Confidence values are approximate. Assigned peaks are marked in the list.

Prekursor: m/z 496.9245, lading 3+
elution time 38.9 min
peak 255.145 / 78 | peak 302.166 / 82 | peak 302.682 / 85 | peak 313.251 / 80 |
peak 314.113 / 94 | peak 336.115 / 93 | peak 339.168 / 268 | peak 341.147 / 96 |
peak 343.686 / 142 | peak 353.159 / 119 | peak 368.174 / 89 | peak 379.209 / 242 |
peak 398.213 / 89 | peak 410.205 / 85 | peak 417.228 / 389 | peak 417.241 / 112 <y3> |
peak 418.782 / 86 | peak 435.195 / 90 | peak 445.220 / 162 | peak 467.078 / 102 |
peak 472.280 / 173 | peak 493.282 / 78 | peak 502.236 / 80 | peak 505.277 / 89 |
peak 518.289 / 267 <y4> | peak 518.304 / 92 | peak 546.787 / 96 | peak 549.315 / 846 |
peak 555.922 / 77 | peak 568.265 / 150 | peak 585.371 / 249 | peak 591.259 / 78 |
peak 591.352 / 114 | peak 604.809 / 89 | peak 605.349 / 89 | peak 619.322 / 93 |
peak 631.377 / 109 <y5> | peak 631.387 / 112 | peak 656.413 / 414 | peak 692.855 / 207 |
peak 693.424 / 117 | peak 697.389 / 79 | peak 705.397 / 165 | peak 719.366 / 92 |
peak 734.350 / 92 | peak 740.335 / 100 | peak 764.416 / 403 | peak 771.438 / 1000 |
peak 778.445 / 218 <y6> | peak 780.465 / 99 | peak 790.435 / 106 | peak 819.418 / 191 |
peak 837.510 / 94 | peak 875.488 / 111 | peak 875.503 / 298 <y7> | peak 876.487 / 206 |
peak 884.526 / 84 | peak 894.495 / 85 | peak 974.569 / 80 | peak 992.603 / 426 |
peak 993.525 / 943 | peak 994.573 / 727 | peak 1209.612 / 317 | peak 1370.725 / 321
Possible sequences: {"NFQSHPFLTLER": "fairly confident"}
PTMs: none; Molecular formula: C68H101N19O19; Calculated mass: 1487.7521 Da; Precursor error: -0.3 ppm; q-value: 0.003; Residues whose order the peaks leave open: N1-H5, L10-R12

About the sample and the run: Sample species: Chryseobacterium nematophagum. Experimental condition: material: culture supernatant (secreted proteins); time: overnight culture; extract: TCA precipitation. Proteins were proteolysed with trypsin. What were the spectra measured on? timsTOF HT.